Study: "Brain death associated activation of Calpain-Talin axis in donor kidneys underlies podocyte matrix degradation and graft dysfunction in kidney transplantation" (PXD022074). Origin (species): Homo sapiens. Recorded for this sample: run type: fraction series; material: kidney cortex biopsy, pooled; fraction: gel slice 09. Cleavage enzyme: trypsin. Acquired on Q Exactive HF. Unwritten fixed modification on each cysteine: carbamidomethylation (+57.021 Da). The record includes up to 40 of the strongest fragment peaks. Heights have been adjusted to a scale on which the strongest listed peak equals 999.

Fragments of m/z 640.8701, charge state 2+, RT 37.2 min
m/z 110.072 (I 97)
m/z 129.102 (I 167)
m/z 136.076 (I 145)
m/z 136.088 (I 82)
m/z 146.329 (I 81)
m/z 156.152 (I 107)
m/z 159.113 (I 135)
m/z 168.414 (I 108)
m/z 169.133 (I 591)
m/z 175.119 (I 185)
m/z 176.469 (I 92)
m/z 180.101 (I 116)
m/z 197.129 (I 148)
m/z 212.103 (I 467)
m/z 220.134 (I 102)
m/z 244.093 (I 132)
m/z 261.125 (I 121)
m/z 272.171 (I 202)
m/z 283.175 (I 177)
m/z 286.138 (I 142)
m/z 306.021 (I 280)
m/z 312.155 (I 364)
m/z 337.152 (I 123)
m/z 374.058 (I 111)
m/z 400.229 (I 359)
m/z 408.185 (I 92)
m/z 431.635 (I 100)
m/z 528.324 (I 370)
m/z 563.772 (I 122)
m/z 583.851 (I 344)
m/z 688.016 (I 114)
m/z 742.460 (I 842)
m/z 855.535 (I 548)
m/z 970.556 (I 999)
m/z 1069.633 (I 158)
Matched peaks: 169.133 internal PV-28, 175.119 y1, 197.129 internal PV, 212.103 b3, 272.171 y2, 312.155 internal PVD, 400.229 y3, 408.185 b5-18, 528.324 y4, 583.851 y10^2, 742.460 y6, 855.535 y7, 970.556 y8, 1069.633 y9
Ranked matches:
1. GGPVDLTLKQPR | very high
Modifications: none
Explained intensity: 68%
Cleavages seen: 9 of 11
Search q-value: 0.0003
Protein: Inhibitor of nuclear factor kappa-B kinase subunit alpha (CHUK, O15111)
Residues: 288-299
Neutral mass: 1279.726 Da
Stretches of unproven order: T7-L8